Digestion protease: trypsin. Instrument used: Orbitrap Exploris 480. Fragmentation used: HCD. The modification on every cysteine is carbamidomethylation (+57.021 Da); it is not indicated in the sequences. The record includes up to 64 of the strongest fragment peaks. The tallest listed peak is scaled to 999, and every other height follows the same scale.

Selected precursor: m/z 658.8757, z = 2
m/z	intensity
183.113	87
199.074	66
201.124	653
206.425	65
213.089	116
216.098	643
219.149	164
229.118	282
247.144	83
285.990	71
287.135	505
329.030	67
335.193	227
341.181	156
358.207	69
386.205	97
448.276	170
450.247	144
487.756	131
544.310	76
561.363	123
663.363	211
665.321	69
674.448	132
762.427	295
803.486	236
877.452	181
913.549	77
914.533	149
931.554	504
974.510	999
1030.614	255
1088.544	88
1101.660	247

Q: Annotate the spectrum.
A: y3 at 335.19 | y4 at 448.28 | y5 at 561.36 | y6 at 674.45 | y7 at 803.49 | y8 at 931.55 | y9 at 1030.61 | y10 at 1101.66 | b2 at 216.10 | b3 at 287.14 | b4 at 386.21 | y8-H2O at 913.55 | y8-NH3 at 914.53 | b2-NH3 at 199.07 | a4 at 358.21

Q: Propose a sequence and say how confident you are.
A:
- TNAVQELILTSK	confident, 99%

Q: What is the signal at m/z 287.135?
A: You are looking at b3 at m/z 287.135, which corresponds to the first 3 residues (TNA), charge 1+.

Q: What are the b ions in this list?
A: b2, b3 and b4.

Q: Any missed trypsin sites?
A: No missed cleavages.